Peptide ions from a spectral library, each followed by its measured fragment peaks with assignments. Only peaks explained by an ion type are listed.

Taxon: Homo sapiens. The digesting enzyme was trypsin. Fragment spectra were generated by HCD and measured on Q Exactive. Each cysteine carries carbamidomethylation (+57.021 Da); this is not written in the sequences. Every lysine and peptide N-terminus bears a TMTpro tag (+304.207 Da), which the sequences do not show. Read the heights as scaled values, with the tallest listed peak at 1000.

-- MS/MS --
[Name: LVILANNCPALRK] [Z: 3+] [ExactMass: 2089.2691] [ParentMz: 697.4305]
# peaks
213.160; 105 = int. VI
305.214; 516 = cleaved tag
390.303; 275 = a1
418.298; 1000 = b1
451.319; 424 = y1
517.367; 600 = b2
590.393; 76 = y2-NH3
630.449; 407 = b3
743.535; 191 = b4
814.571; 92 = b5
871.566; 103 = y5-NH3
888.595; 73 = y5
1276.714; 87 = y8
1347.745; 99 = y9
Conf.: firm

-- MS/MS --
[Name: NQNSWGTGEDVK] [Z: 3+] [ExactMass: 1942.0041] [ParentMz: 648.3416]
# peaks
159.091; 606 = immonium W
302.097; 88 = int. GED
305.214; 231 = cleaved tag
345.157; 79 = int. WGT
419.256; 93 = b1
451.319; 1000 = y1
547.315; 83 = b2
550.387; 301 = y2
661.356; 155 = b3
665.414; 242 = y3
730.378; 82 = b4-H2O
748.389; 305 = b4
851.478; 95 = y5
934.467; 129 = b5
Conf.: firm

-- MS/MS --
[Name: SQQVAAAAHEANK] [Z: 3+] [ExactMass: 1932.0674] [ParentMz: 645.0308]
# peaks
110.071; 1000 = immonium H
267.108; 22 = int. HE
305.214; 38 = cleaved tag
451.318; 33 = y1
565.363; 52 = y2
636.399; 110 = y3
648.363; 30 = b3
747.431; 28 = b4
765.441; 64 = y4
818.464; 17 = b5
889.501; 19 = b6
902.500; 25 = y5
960.541; 33 = b7
1031.578; 51 = b8
Conf.: firm